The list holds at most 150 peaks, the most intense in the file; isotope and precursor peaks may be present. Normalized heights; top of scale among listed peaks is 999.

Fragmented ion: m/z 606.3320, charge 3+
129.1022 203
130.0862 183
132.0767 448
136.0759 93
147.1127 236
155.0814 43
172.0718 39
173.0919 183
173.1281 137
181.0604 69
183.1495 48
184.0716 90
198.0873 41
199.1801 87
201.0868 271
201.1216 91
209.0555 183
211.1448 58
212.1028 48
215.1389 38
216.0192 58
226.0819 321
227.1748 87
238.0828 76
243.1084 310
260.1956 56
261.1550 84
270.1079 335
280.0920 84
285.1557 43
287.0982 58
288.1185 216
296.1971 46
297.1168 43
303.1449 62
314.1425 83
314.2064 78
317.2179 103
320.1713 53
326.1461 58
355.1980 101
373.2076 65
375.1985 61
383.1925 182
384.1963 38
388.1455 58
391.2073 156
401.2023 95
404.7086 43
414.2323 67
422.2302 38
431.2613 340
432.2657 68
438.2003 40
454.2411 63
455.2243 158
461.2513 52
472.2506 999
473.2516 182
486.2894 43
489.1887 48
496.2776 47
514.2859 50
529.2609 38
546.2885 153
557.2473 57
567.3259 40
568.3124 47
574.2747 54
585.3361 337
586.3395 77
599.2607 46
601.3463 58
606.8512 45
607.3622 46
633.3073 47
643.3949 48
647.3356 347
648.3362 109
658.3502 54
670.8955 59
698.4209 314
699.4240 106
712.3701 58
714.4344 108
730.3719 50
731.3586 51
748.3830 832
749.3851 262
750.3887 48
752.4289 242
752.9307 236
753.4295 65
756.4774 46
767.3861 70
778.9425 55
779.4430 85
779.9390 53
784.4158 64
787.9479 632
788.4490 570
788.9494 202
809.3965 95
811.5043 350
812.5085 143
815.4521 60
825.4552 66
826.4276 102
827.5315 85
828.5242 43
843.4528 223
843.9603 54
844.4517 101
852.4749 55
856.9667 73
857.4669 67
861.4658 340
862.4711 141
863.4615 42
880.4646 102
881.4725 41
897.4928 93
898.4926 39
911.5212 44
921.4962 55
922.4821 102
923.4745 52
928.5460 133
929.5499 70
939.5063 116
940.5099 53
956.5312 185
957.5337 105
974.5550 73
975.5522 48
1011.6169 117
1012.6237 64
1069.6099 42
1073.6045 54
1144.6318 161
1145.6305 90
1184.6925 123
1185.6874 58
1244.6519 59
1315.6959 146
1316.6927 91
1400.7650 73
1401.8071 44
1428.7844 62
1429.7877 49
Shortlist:
1. NQAYRPLLLTTDNGIK | 90%
Mods: none | Precursor mass error: -5.6 ppm | Intensity explained: 46%
Assigned peaks: 129.1022: y1-H2O+; 130.0862: y1-NH3+; 136.0759: Y immonium; 147.1127: y1+; 226.0819: b2-NH3+; 243.1084: b2+; 260.1956: y2+; 285.1557: internal NGI; 287.0982: internal DNG; 297.1168: b3-NH3+; 314.1425: b3+; 317.2179: y3+; 388.1455: internal TDNG; 391.2073: internal AYR; 414.2323: y4-NH3+; 422.2302: b7++; 431.2613: y4+; 432.2657: y4+ isotope; 529.2609: y5-NH3+; 546.2885: y5+; 633.3073: b5+; 647.3356: y6+; 648.3362: y6+ isotope; 670.8955: y12++; 731.3586: y7-NH3+; 748.3830: y7+; 749.3851: y7+ isotope; 750.3887: y7+ 2nd isotope; 752.4289: y13++; 752.9307: y13++ isotope; 753.4295: y13++ 2nd isotope; 778.9425: y14-H2O++; 779.4430: y14-H2O++ isotope; 779.9390: y14-H2O++ 2nd isotope; 787.9479: y14++; 788.4490: y14++ isotope; 788.9494: y14++ 2nd isotope; 815.4521: a7+; 826.4276: b7-NH3+; 843.4528: b7+; 844.4517: b7+ isotope; 861.4658: y8+; 862.4711: y8+ isotope; 939.5063: b8-NH3+; 940.5099: b8-NH3+ isotope; 956.5312: b8+; 957.5337: b8+ isotope; 974.5550: y9+; 975.5522: y9+ isotope; 1069.6099: b9+; 1184.6925: y11+; 1185.6874: y11+ isotope
Probably mixed in: AESIIILPNNK [z=2] - 201.0868: b2+; 261.1550: y2+; 288.1185: b3+; 375.1985: y3+; 401.2023: b4+; 472.2506: y4+; 514.2859: b5+; 585.3361: y5+; 698.4209: y6+; 811.5043: y7+; 1011.6169: y9+

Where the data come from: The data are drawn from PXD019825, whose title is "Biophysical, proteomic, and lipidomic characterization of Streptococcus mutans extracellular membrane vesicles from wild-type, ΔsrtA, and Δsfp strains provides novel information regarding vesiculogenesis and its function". The sample was obtained from Streptococcus mutans serotype C. Sample details: material: cytoplasmic membrane; medium: Terleckyj defined medium; genotype: wild type. The proteins underwent trypsin digestion. Tandem mass spectra were obtained on Q Exactive HF.